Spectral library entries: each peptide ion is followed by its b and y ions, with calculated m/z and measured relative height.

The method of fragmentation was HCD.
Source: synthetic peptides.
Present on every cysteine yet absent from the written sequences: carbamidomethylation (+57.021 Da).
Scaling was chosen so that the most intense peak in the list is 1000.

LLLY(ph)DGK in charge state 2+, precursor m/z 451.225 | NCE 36
<pre>
* (147.113,330) = y1
* (204.134,840) = y2
* (227.175,380) = b2
* (319.161,770) = y3
* (338.141,10) = y5++
* (562.191,770) = y4
* (675.275,1000) = y5
* (788.359,270) = y6
</pre>

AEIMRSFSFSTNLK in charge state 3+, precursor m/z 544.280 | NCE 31
<pre>
* (147.113,120) = y1
* (201.087,420) = b2
* (260.197,80) = y2
* (314.171,30) = b3
* (355.198,20) = y6++
* (374.240,50) = y3
* (475.287,70) = y4
* (562.320,230) = y5
* (593.814,60) = y10++
* (601.313,10) = b5
* (659.335,390) = y11++
* (688.345,40) = b6
* (709.388,100) = y6
* (715.877,1000) = y12++
* (780.398,150) = y13++
* (796.420,110) = y7
* (835.413,30) = b7
* (922.445,30) = b8
* (1030.520,20) = y9
</pre>

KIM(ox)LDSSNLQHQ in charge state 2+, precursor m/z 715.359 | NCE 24
<pre>
* (147.076,371) = y1
* (242.186,86) = b2
* (284.135,671) = y2
* (389.222,57) = b3
* (412.194,57) = y3
* (502.306,71) = b4
* (509.766,57) = b9++
* (525.278,43) = y4
* (594.769,57) = y10++
* (617.333,171) = b5
* (639.321,43) = y5
* (642.324,1000) = b11++
* (651.311,271) = y11++
* (704.365,43) = b6
* (726.353,71) = y6
* (813.385,171) = y7
* (905.440,57) = b8
* (928.412,143) = y8
* (1018.524,114) = b9
* (1041.496,129) = y9
* (1146.582,471) = b10
* (1188.531,200) = y10
* (1301.615,57) = y11
</pre>

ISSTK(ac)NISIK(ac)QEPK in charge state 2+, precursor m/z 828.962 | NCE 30
<pre>
* (147.113,50) = y1
* (201.123,90) = b2
* (244.166,280) = y2
* (373.208,70) = y3
* (501.267,120) = y4
* (559.309,20) = b5
* (634.864,70) = y10++
* (671.372,350) = y5
* (673.352,110) = b6
* (685.388,40) = y11++
* (772.420,10) = y13++
* (784.456,180) = y6
* (786.436,90) = b7
* (871.488,1000) = y7
* (984.572,310) = y8
* (1098.615,510) = y9
* (1268.721,150) = y10
* (1369.769,50) = y11
* (1456.801,20) = y12
* (1543.833,20) = y13
</pre>

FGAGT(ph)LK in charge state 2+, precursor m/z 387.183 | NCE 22
<pre>
* (147.113,50) = y1
* (205.097,390) = b2
* (260.197,80) = y2
* (276.134,50) = b3
* (285.138,20) = y5++
* (498.232,90) = y4
* (569.269,390) = y5
* (626.291,1000) = y6
</pre>

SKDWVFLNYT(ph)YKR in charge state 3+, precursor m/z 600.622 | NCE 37
<pre>
* (175.119,890) = y1
* (216.134,510) = b2
* (233.642,60) = y3++
* (303.214,250) = y2
* (308.658,60) = b5++
* (331.161,450) = b3
* (466.277,600) = y3
* (517.241,210) = b4
* (616.309,1000) = b5
* (763.377,310) = b6
* (924.398,160) = y6
* (1037.482,100) = y7
* (1184.550,130) = y8
</pre>

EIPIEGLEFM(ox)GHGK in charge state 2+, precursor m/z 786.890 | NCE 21
<pre>
* (204.134,10) = y2
* (243.134,30) = b2
* (340.187,30) = b3
* (582.313,20) = b5
* (639.335,10) = b6
* (665.827,1000) = y12++
* (692.318,20) = y6
* (722.369,10) = y13++
* (821.361,20) = y7
* (991.467,50) = y9
* (1120.509,30) = y10
* (1330.646,40) = y12
</pre>

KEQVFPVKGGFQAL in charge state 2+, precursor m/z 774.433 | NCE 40
<pre>
* (132.102,843) = y1
* (203.139,211) = y2
* (258.145,737) = b2
* (331.198,105) = y3
* (386.203,790) = b3
* (485.272,526) = b4
* (632.340,948) = b5
* (720.404,1000) = y7
* (729.393,105) = b6
* (819.472,105) = y8
* (828.461,421) = b7
* (916.525,737) = y9
* (1063.594,211) = y10
* (1217.668,53) = b11
</pre>

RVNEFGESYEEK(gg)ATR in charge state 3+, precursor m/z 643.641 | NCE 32
<pre>
* (175.119,180) = y1
* (276.167,200) = y2
* (347.204,400) = y3
* (352.180,50) = b6++
* (359.696,30) = y5++
* (370.220,80) = b3
* (416.701,30) = b7++
* (424.217,40) = y6++
* (460.217,60) = b8++
* (499.262,570) = b4
* (505.749,110) = y7++
* (549.265,50) = y8++
* (589.342,460) = y4
* (646.331,360) = b5
* (703.352,670) = b6
* (718.384,780) = y5
* (832.395,850) = b7
* (847.427,1000) = y6
* (919.427,750) = b8
* (1010.490,410) = y7
* (1082.490,250) = b9
* (1097.522,310) = y8
* (1211.533,120) = b10
* (1226.565,50) = y9
* (1283.586,60) = y10
* (1340.575,60) = b11
</pre>

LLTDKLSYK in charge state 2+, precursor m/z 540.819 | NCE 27
<pre>
* (147.113,80) = y1
* (227.175,300) = b2
* (310.176,30) = y2
* (328.223,30) = b3
* (397.208,60) = y3
* (427.735,350) = y7++
* (443.250,20) = b4
* (484.277,350) = y8++
* (510.292,50) = y4
* (571.345,20) = b5
* (638.387,90) = y5
* (684.429,30) = b6
* (753.414,120) = y6
* (771.461,20) = b7
* (854.462,1000) = y7
* (934.524,40) = b8
* (967.546,110) = y8
</pre>

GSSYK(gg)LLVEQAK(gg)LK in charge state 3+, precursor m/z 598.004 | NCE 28
<pre>
* (145.061,120) = b2
* (147.113,100) = y1
* (232.093,20) = b3
* (260.197,160) = y2
* (287.190,10) = y4++
* (351.219,40) = y5++
* (375.693,50) = b6++
* (395.156,20) = b4
* (415.740,80) = y6++
* (432.235,70) = b7++
* (465.274,120) = y7++
* (481.769,40) = b8++
* (502.335,320) = y3
* (521.816,30) = y8++
* (546.290,40) = b9++
* (573.372,600) = y4
* (578.358,30) = y9++
* (637.294,150) = b5
* (699.427,240) = y10++
* (701.430,610) = y5
* (750.378,430) = b6
* (780.959,210) = y11++
* (824.475,180) = y12++
* (830.473,1000) = y6
* (863.462,580) = b7
* (929.541,510) = y7
* (962.531,210) = b8
* (1042.625,140) = y8
* (1091.573,60) = b9
* (1155.710,70) = y9
</pre>

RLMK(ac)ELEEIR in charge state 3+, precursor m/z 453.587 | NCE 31
<pre>
* (175.119,240) = y1
* (270.192,120) = b2
* (286.173,90) = b4++
* (288.203,440) = y2
* (330.190,30) = y5++
* (350.694,30) = b5++
* (401.233,380) = b3
* (417.246,370) = y3
* (546.288,1000) = y4
* (571.338,440) = b4
* (659.372,540) = y5
* (700.381,920) = b5
* (788.415,200) = y6
* (813.465,80) = b6
* (958.520,20) = y7
</pre>

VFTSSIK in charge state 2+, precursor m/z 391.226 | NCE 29
<pre>
* (147.113,160) = y1
* (247.144,130) = b2
* (260.197,110) = y2
* (341.692,10) = y6++
* (347.229,120) = y3
* (434.261,170) = y4
* (535.309,1000) = y5
* (682.377,690) = y6
</pre>

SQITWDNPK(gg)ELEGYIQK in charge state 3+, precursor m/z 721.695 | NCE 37
<pre>
* (147.113,120) = y1
* (216.098,1000) = b2
* (275.171,170) = y2
* (329.182,80) = b3
* (388.255,130) = y3
* (430.230,30) = b4
* (551.319,40) = y4
* (608.340,210) = y5
* (611.327,20) = y9++
* (616.309,10) = b5
* (659.854,250) = y10++
* (737.383,150) = y6
* (850.467,140) = y7
* (979.509,150) = y8
* (1221.647,40) = y9
* (1318.700,140) = y10
* (1432.743,20) = y11
* (1547.770,20) = y12
</pre>